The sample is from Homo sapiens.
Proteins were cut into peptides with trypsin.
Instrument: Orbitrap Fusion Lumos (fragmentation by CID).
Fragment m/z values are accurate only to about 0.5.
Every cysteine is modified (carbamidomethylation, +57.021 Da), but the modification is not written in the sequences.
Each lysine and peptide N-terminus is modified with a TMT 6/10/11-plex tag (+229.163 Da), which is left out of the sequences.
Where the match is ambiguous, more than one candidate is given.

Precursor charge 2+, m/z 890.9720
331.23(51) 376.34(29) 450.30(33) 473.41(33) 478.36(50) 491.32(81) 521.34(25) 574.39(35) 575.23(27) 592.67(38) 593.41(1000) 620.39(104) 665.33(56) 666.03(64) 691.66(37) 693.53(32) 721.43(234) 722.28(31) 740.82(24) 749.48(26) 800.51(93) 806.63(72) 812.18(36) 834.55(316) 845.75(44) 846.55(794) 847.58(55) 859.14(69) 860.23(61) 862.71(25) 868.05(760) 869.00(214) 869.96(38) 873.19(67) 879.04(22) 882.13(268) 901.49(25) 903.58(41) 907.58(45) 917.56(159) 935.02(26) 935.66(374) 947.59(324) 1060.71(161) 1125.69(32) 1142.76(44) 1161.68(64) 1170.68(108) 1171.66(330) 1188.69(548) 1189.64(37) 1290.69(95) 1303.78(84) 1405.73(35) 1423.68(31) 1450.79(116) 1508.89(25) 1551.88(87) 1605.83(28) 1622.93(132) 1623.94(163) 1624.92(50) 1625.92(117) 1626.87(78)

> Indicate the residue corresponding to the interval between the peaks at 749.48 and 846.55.
Measured gap 97.07 versus residue mass 97.05: a match to proline (P).

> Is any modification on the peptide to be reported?
Yes. Reportable: formylation on S10.

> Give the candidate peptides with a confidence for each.
1. TFDQLTPEES(+27.99)K (90%)

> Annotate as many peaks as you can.
b1 331.23
y1 376.34
a2 450.30
y2-H2O 473.41
b2 478.36
y2 491.32
b3 593.41
y3 620.39
a4 693.53
b4 721.43
b4+i 722.28
y4 749.48
a5 806.63
b5 834.55
y5 846.55
y5+i 847.58
p-H2O^2 882.13
a6 907.58
b6-H2O 917.56
b6 935.66
y6 947.59
y7 1060.71
b8 1161.68
y8-H2O 1170.68
y8-NH3 1171.66
y8 1188.69
y8+i 1189.64
b9 1290.69
y9 1303.78
b10 1405.73
y10 1450.79

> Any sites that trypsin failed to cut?
No site was missed.

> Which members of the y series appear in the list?
y1, y2, y3, y4, y5, y6, y7, y8, y9 and y10.

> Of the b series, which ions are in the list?
b1, b2, b3, b4, b5, b6, b8, b9 and b10.